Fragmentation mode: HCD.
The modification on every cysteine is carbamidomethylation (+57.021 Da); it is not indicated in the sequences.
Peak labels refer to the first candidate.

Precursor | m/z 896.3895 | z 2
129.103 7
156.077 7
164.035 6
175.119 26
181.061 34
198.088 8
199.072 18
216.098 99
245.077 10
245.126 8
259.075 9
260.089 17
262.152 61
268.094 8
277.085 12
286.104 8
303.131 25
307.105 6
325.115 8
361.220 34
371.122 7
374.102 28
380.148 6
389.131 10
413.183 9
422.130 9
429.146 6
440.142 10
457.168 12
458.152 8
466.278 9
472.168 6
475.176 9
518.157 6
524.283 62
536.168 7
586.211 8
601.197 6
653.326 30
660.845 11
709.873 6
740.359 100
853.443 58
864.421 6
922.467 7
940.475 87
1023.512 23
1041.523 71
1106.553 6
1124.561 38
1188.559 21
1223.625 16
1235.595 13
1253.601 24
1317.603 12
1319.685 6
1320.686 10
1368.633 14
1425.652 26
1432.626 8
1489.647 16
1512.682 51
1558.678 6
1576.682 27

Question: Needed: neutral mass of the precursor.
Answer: M = (m/z − 1.00728) × 2 = 1790.764 Da.

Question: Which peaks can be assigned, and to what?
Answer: 175.12 is y1, 198.09 is b2-H2O, 199.07 is b2-NH3, 216.10 is b2, 245.08 is int(DE), 245.13 is y2-NH3, 259.08 is int(EM[Oxidation]-H2O), 260.09 is int(SGD), 262.15 is y2, 277.09 is int(EM[Oxidation]), 286.10 is b3-NH3, 303.13 is b3, 361.22 is y3, 380.15 is int(SEY), 389.13 is int(SGDE), 457.17 is b5-H2O, 458.15 is b5-NH3, 475.18 is b5, 524.28 is y4, 586.21 is b6-H2O, 653.33 is y5, 740.36 is y6, 853.44 is y7, 922.47 is y8-H2O, 940.48 is y8, 1023.51 is y9-H2O, 1041.52 is y9, 1124.56 is y10-CH4SO, 1188.56 is y10, 1253.60 is y11-CH4SO, 1317.60 is y11, 1368.63 is y12-CH4SO, 1425.65 is y13-CH4SO, 1432.63 is y12, 1489.65 is y13, 1512.68 is y14-CH4SO, 1558.68 is y14-H2O, 1576.68 is y14

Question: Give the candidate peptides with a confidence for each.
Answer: SQSGDEM[Oxidation]TSLSEYVSR
Certainty: secure